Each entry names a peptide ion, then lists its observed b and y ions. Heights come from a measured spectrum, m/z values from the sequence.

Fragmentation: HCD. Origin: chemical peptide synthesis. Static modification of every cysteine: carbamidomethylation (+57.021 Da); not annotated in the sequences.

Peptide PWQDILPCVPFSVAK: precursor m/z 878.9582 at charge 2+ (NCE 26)
147.1128; 2 y1 | 218.1499; 7 y2 | 284.1393; 18 b2 | 412.1979; 17 b3 | 527.2249; 22 b4
640.3090; 31 b5 | 648.3715; 23 y6 | 737.3922; 2 y13++ | 753.3930; 46 b6 | 830.4318; 2 y14++
850.4457; 2 b7 | 907.4706; 2 y8 | 1004.5234; 100 y9 | 1109.5448; 8 b9 | 1117.6074; 31 y10
1230.6915; 7 y11 | 1345.7184; 9 y12 | 1473.7770; 8 y13

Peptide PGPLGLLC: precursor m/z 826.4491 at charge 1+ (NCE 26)
155.0815; 4 b2 | 179.0485; 2 y1 | 252.1343; 5 b3 | 292.1326; 5 y2 | 365.2183; 30 b4
422.2398; 28 b5 | 462.2381; 5 y4 | 535.3239; 89 b6 | 575.3221; 2 y5 | 648.4079; 100 b7
672.3749; 42 y6 | 729.3964; 10 y7

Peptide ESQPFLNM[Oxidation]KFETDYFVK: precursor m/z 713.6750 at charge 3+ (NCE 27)
147.1128; 4 y1 | 217.0819; 2 b2 | 246.1812; 4 y2 | 345.1405; 3 b3 | 393.2496; 3 y3
556.3130; 6 y4 | 588.8004; 2 y9++ | 662.3181; 4 y10++ | 671.3399; 2 y5 | 719.3396; 14 y11++
772.3876; 7 y6 | 775.8816; 15 y12++ | 849.4158; 9 y13++ | 897.9422; 100 y14++ | 901.4302; 8 y7
961.9715; 3 y15++ | 1005.4875; 2 y16++ | 1048.4985; 7 y8 | 1176.5935; 2 y9

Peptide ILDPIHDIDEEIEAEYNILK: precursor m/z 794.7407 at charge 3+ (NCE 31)
147.1128; 30 y1 | 227.1754; 52 b2 | 260.1969; 33 y2 | 342.2024; 28 b3 | 373.2809; 16 y3
487.3239; 30 y4 | 581.2930; 6 b10++ | 645.8143; 14 b11++ | 650.3872; 56 y5 | 689.3981; 13 b6
779.4298; 41 y6 | 804.4250; 23 b7 | 850.4669; 93 y7 | 915.9415; 10 y15++ | 917.5091; 17 b8
979.5095; 100 y8 | 1021.0098; 13 y17++ | 1032.5360; 25 b9 | 1078.5233; 8 y18++ | 1092.5935; 27 y9
1161.5786; 38 b10 | 1221.6361; 6 y10 | 1290.6212; 98 b11 | 1403.7053; 9 b12 | 1465.7057; 9 y12

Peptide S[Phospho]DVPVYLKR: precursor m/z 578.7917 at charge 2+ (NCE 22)
175.1190; 3 y1 | 283.0326; 5 b2 | 303.2139; 3 y2 | 382.1010; 36 b3 | 388.2449; 44 y6++
416.2980; 5 y3 | 437.7791; 26 y7++ | 495.2926; 7 y8++ | 678.4297; 3 y5 | 741.2855; 1 b6
775.4825; 100 y6 | 854.3696; 1 b7

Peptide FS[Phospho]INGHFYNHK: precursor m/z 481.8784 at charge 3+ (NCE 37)
147.1128; 77 y1 | 284.1717; 66 y2 | 315.0740; 12 b2 | 398.2146; 38 y3 | 423.2063; 43 y6++
451.7170; 21 y7++ | 508.7385; 24 y8++ | 561.2780; 62 y4 | 708.3464; 100 y5 | 845.4053; 26 y6
902.4268; 31 y7 | 1016.4697; 28 y8

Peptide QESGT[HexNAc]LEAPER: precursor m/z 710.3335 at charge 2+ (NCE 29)
175.1190; 13 y1 | 258.1085; 41 b2 | 345.1405; 7 b3 | 401.2143; 67 y3 | 472.2514; 100 y4
601.2940; 76 y5 | 714.3781; 52 y6 | 1075.5266; 3 y8 | 1162.5586; 23 y9

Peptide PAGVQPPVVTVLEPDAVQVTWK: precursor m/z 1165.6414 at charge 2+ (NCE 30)
169.0972; 4 b2 | 226.1186; 21 b3 | 325.1870; 33 b4 | 333.1921; 9 y2 | 434.2398; 12 y3
453.2456; 46 b5 | 533.3082; 10 y4 | 550.2984; 7 b6 | 661.3668; 8 y5 | 746.4196; 13 b8
760.4352; 2 y6 | 831.4723; 11 y7 | 845.4880; 13 b9 | 939.5222; 100 y17++ | 946.5356; 4 b10
1043.5520; 43 y9 | 1045.6040; 3 b11 | 1158.6881; 3 b12 | 1172.5946; 13 y10 | 1285.6787; 13 y11
1287.7307; 9 b13 | 1384.7471; 6 y12 | 1485.7948; 16 y13 | 1584.8632; 8 y14 | 1683.9316; 3 y15
1878.0371; 21 y17

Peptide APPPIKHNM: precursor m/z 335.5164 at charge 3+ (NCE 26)
150.0583; 4 y1 | 169.0972; 10 b2 | 264.1013; 6 y2 | 370.1996; 26 y6++ | 401.1602; 6 y3
418.7260; 100 y7++ | 467.2524; 26 y8++ | 476.2867; 2 b5 | 529.2551; 6 y4 | 642.3392; 3 y5
739.3920; 29 y6 | 836.4447; 6 y7

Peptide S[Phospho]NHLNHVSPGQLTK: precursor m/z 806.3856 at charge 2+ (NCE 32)
147.1128; 26 y1 | 248.1605; 47 y2 | 361.2445; 25 y3 | 419.1075; 18 b3 | 546.3246; 11 y5
626.2670; 12 b11++ | 643.3774; 100 y6 | 665.8649; 46 y12++ | 722.8864; 21 y13++ | 730.4094; 90 y7
829.4778; 29 y8 | 966.5367; 24 y9 | 1080.5796; 61 y10 | 1193.6637; 35 y11